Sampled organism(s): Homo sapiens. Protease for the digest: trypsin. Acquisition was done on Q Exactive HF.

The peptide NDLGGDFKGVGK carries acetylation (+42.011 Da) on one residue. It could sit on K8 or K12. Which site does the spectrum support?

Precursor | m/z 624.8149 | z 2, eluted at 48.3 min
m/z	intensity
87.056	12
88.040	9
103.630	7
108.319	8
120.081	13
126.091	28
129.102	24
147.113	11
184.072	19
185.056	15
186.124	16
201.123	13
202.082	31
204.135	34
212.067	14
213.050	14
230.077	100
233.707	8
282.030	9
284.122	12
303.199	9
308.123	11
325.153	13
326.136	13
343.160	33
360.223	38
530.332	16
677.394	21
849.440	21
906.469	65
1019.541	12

The position is K8, as in NDLGGDFK[Acetyl]GVGK. ion(s): y1 at 147.113, y2 at 204.135 and y4 at 360.223 | fits: K8 | does not fit: K12.

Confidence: 99%
Peak annotations: b2 at 230.077, y9 at 906.469, y4 at 360.223, y2 at 204.135, b3 at 343.160, a2 at 202.082, imm. K(ac)-NH3 at 126.091, y1-H2O at 129.102, y6 at 677.394, y8 at 849.440, y2-H2O at 186.124, y5 at 530.332, b2-H2O at 212.067, b2-NH3 at 213.050, imm. F at 120.081, b3-NH3 at 326.136, b3-H2O at 325.153, y10 at 1019.541, a1 at 87.056, y1 at 147.113, y3 at 303.199, imm. D at 88.040